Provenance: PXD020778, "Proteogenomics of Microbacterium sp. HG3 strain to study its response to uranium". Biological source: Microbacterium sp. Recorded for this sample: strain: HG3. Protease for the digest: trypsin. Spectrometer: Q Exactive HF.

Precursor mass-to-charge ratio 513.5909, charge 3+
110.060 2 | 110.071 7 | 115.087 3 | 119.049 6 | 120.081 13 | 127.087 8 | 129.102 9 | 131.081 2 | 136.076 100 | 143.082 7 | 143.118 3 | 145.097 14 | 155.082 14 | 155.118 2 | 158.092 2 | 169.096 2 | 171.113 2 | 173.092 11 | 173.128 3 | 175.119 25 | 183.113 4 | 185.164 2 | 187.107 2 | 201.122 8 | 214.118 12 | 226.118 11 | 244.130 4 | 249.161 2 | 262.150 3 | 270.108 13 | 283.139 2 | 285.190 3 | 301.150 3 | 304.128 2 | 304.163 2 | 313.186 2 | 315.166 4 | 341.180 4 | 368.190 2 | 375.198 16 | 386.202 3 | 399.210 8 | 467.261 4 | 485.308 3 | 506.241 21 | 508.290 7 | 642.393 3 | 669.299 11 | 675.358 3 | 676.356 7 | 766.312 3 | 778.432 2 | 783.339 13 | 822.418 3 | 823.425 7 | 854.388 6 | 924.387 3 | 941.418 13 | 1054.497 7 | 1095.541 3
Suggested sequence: ATAAAVLSANYMAER - confident, 99%
PTMs: none | Molecular formula: C65H107N19O22S | Protein match: Glycine dehydrogenase (decarboxylating) (gcvP, A0A4Y4BAK5) | Residues: 788-802 | Precursor neutral mass: 1537.751 Da
Peak identities: 115.087 (internal AA-CO), 136.076 (immonium Y), 143.082 (internal AA), 143.118 (internal AV-CO), 145.097 (a2), 155.082 (b2-H2O), 158.092 (y1-NH3), 171.113 (internal AV), 173.092 (b2), 173.128 (internal LS-CO), 175.119 (y1), 183.113 (internal LS-H2O), 201.122 (internal LS), 214.118 (internal AAA), 226.118 (b3-H2O), 244.130 (b3), 304.163 (y2), 313.186 (internal AAAV), 315.166 (b4), 368.190 (b5-H2O), 375.198 (y3), 386.202 (b5), 467.261 (b6-H2O), 506.241 (y4), 669.299 (y5), 766.312 (y6-NH3), 783.339 (y6), 854.388 (y7), 924.387 (y8-NH3), 941.418 (y8), 1054.497 (y9)